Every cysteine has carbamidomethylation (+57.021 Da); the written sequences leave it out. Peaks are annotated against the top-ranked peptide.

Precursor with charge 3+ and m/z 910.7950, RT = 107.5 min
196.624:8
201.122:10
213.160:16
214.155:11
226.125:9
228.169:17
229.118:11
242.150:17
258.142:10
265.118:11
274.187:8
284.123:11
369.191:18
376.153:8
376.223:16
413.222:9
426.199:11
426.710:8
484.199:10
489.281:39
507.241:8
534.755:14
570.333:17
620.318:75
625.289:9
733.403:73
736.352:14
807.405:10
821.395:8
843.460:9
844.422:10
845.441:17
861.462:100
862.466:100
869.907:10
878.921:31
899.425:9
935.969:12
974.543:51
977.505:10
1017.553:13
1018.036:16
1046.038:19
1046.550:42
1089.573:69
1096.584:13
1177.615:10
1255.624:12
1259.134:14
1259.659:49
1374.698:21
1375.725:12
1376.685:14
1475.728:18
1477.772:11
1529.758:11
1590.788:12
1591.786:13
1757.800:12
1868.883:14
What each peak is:
m/z 274.187: y2+
m/z 489.281: y4+
m/z 620.318: y5+
m/z 733.403: y6+
m/z 861.462: y7+
m/z 974.543: y8+
m/z 1089.573: y9+
m/z 1259.659: y11+
m/z 1374.698: y12+
m/z 1475.728: y13+
m/z 1590.788: y14+
m/z 1868.883: y16+
m/z 228.169: b2+
m/z 1255.624: b10+
m/z 736.352: b12++
m/z 821.395: b14++
m/z 878.921: b15++
m/z 843.460: y7-H2O+
m/z 844.422: y7-NH3+
m/z 869.907: b15-H2O++
m/z 201.122: int. VE-CO
m/z 214.155: int. IQ-CO
m/z 229.118: int. VE
m/z 242.150: int. IQ
m/z 265.118: int. TY
m/z 507.241: int. ETYL
m/z 862.466: y7+ M+1
m/z 1591.786: y14+ M+1
Top hit: KVETYLKDYDTN(+0.98)GLDIQIMSQVR, confident
Modifications: deamidation on N12
Molecular formula: C119H192N30O41S
Precursor error: +1.8 ppm
Matched intensity: 66%
Cleavages seen: 13 of 22
From protein: Isocitrate dehydrogenase [NADP] (icdA, Q1LGX5)
Taxon: Cupriavidus metallidurans

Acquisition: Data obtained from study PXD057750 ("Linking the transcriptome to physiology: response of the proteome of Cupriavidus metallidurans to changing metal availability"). The sample under study is from Cupriavidus metallidurans CH34. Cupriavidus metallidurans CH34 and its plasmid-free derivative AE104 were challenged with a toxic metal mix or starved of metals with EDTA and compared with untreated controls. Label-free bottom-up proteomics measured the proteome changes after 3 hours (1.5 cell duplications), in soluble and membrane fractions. The protein sample was treated with trypsin for digestion. The instrument in this experiment was Orbitrap Exploris 480; ions were fragmented by HCD.